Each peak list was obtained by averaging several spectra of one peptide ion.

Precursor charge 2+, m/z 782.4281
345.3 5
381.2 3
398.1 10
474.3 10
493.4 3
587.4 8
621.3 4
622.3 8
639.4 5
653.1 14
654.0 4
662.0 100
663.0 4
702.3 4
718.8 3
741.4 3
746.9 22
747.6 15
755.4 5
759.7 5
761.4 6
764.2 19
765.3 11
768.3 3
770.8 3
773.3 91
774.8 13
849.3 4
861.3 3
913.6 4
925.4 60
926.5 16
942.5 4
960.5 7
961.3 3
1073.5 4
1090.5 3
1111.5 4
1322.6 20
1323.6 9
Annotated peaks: y3 at 345.3 | y4 at 474.3 | y5 at 587.4 | y8 at 925.4 | y10 at 1111.5 | y12 at 1322.6 | y12^2+ at 662.0 | b6 at 639.4 | b10 at 1090.5 | y12-H2O^2+ at 653.1 | b5-NH3 at 493.4 | b6-H2O at 621.3 | b6-NH3 at 622.3 | b9-NH3 at 960.5 | b10-NH3 at 1073.5 | prec-H2O^2+ at 773.3 | y8 isotope at 926.5 | y12 isotope at 1323.6
Candidate peptides:
* QLPNGEPQIIELGR (prob. 99%)
Modified residues: none
Calculated mass: 1562.8417 Da
Share of listed intensity explained: 71%
From protein: Eukaryotic translation initiation factor 5B (SPAC56F8.03, Q10251)
Organism: Schizosaccharomyces pombe

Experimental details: Sample species: Schizosaccharomyces pombe. The peptide ions were fragmented by CID. Fragment masses are of low resolution, good to about 0.5 m/z.